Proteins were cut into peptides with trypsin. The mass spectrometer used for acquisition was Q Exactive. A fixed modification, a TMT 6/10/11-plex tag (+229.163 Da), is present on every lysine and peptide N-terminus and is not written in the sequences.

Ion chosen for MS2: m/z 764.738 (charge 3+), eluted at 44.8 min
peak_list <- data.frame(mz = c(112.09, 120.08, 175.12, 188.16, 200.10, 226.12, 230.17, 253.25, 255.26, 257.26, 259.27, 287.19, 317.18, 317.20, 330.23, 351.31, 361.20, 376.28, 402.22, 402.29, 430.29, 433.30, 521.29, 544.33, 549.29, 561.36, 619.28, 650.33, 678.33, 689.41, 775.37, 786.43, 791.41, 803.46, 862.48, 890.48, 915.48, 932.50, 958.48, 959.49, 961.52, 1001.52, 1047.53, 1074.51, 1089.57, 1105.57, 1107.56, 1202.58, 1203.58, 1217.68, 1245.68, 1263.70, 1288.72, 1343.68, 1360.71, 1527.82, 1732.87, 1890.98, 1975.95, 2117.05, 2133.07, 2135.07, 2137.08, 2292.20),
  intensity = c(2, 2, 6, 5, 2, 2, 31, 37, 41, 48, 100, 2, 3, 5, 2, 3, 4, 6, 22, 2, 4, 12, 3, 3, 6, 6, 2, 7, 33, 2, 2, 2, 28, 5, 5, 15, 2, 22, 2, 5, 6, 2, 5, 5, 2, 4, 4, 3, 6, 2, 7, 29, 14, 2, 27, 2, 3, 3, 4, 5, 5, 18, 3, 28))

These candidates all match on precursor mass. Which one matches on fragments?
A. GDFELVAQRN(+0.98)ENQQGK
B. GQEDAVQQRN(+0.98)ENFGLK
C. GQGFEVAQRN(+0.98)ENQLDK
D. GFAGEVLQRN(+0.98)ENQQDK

(A)
Totals of matched b and y ions: 18 for A, 2 for B, 2 for C and 2 for D.

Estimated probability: 99%
Assigned peaks: 376.28 -> y1+, 433.30 -> y2+, 561.36 -> y3+, 689.41 -> y4+, 803.46 -> y5+, 932.50 -> y6+, 1047.53 -> y7+, 1890.98 -> y14+, 287.19 -> b1+, 402.22 -> b2+, 549.29 -> b3+, 678.33 -> b4+, 791.41 -> b5+, 890.48 -> b6+, 961.52 -> b7+, 1089.57 -> b8+, 1245.68 -> b9+, 1360.71 -> b10+, 544.33 -> y3-NH3+, 786.43 -> y5-NH3+, 915.48 -> y6-NH3+, 1343.68 -> b10-NH3+, 521.29 -> a3+, 650.33 -> a4+, 862.48 -> a6+, 1217.68 -> a9+, 2292.20 -> precursor+, 112.09 -> Imm-R-NH3, 120.08 -> Imm-F, 230.17 -> intact tag